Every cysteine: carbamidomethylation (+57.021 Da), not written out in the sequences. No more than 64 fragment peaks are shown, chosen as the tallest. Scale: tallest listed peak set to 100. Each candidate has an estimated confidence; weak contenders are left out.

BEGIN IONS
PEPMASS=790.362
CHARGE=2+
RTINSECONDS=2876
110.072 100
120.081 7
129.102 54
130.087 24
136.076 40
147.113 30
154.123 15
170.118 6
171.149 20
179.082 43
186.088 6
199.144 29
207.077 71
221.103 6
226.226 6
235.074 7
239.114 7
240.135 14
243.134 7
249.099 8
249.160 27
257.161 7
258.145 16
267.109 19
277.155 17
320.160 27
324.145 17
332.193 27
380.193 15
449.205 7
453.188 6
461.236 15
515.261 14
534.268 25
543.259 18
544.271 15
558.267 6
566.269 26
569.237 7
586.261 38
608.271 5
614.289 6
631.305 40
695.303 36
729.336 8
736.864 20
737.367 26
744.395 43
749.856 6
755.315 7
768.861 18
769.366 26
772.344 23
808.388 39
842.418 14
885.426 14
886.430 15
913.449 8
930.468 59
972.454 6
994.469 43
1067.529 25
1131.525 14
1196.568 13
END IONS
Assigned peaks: imm. H at 110.072 | y1-H2O at 129.102 | y1-NH3 at 130.087 | imm. Y at 136.076 | y1 at 147.113 | a1 at 179.082 | int GQ at 186.088 | b1 at 207.077 | int SM[Oxidation] at 235.074 | int EH-CO at 239.114 | int LE at 243.134 | int EH-H2O at 249.099 | y2-H2O at 257.161 | y2-NH3 at 258.145 | int EH at 267.109 | b2 at 320.160 | int HW at 324.145 | y3 at 332.193 | int LEH at 380.193 | b3 at 449.205 | int EHW at 453.188 | y4 at 461.236 | y9-CH4SO²⁺ at 534.268 | y5-CH4SO at 544.271 | a4 at 558.267 | y9²⁺ at 566.269 | b4 at 586.261 | y5 at 608.271 | y6-CH4SO at 631.305 | y6 at 695.303 | b5 at 772.344 | y7 at 808.388 | b6 at 885.426 | b6 isotope at 886.430 | y8-CH4SO at 930.468 | b7 at 972.454 | y8 at 994.469 | y9-CH4SO at 1067.529 | y9 at 1131.525 | y10-CH4SO at 1196.568
Candidates, best first:
1) [Carbamyl]-YLEHWLSM[Oxidation]EGQK (0.90)
Modifications: carbamylation on the N-terminus and oxidation on M8
Molecular formula: C70H102N18O22S
Calculated mass: 1578.7137 Da
Matched intensity: 73%
Source protein: Phosphoenolpyruvate carboxykinase [GTP], mitochondrial (Pck2, Q8BH04)
Position in protein: 511-522
Residues the ladder does not order: G10-Q11

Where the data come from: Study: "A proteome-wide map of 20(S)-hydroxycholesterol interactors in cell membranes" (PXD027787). The sample derives from Mus musculus. Digested with trypsin. Acquired with HCD fragmentation.